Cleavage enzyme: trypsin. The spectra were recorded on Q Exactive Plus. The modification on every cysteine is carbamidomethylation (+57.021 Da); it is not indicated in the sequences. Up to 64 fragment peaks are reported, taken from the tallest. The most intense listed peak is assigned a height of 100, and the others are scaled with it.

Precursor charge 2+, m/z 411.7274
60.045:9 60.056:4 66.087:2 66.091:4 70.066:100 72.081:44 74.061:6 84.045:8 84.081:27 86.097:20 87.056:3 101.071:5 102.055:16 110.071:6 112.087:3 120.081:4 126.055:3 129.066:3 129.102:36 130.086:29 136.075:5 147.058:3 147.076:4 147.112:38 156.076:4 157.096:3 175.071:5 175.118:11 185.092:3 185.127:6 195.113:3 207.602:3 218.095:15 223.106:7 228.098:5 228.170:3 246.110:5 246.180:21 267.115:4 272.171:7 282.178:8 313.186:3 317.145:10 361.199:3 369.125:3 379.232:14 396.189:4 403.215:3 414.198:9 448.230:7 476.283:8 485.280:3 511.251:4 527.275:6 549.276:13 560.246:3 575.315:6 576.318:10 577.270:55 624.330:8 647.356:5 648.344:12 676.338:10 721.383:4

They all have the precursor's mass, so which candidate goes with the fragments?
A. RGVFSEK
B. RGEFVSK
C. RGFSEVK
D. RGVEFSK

C, namely RGFSEVK.

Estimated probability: 0.85
Labelled peaks:
S immonium 60.045
V immonium 72.081
E-H2O immonium 84.045
K-NH3 immonium 84.081
E immonium 102.055
R-NH3 immonium 112.087
F immonium 120.081
y1-H2O 129.102
y1-NH3 130.086
y1 147.112
y2-H2O 228.170
y2 246.180
b3 361.199
p-NH3^2 403.215
b4 448.230
a5 549.276
b5-NH3 560.246
b5 577.270
a6 648.344
b6 676.338